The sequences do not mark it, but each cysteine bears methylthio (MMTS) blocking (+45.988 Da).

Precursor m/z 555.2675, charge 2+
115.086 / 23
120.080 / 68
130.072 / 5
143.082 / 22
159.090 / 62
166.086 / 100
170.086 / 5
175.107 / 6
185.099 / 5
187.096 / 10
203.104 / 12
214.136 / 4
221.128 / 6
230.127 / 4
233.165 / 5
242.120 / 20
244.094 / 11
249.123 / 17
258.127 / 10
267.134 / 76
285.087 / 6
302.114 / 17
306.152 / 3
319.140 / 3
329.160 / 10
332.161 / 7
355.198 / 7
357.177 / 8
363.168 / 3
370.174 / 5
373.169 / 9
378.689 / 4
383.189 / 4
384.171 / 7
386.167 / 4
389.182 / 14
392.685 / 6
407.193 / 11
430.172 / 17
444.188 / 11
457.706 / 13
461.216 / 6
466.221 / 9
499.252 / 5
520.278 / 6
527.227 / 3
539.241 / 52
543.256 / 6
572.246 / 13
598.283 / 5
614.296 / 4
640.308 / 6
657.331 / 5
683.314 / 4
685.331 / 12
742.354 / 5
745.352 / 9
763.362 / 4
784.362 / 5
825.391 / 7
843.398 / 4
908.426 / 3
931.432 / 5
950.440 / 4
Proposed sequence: AAWDQLGTTF
How sure: very high
Chemical formula: C51H72N12O16 | Monoisotopic mass: 1108.5189 Da | Precursor mass error: +1.4 ppm | Intensity explained: 65% | Bonds covered: 8 of 9 | Order taken from the database: none
Fragment assignments:
y1	166.086
y2	267.134
b2	143.082
b3	329.160
b4	444.188
b5	572.246
b6	685.331
b7	742.354
b8	843.398
y2-H2O	249.123
y4-H2O	407.193
y5-H2O	520.278
y7-H2O	763.362
b8-H2O	825.391
a2	115.086
a6	657.331
internal TT-CO	175.107
internal TT	203.104
internal DQ	244.094
internal WD	302.114
internal DQL	357.177
internal WDQ	430.172
internal WDQL	543.256
immonium F	120.080
immonium W	159.090

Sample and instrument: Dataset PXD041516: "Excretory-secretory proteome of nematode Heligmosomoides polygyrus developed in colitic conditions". The sample originates from Heligmosomoides polygyrus bakeri. Enzymatic digestion was performed using trypsin. Tandem mass spectra were obtained on LTQ Orbitrap Elite.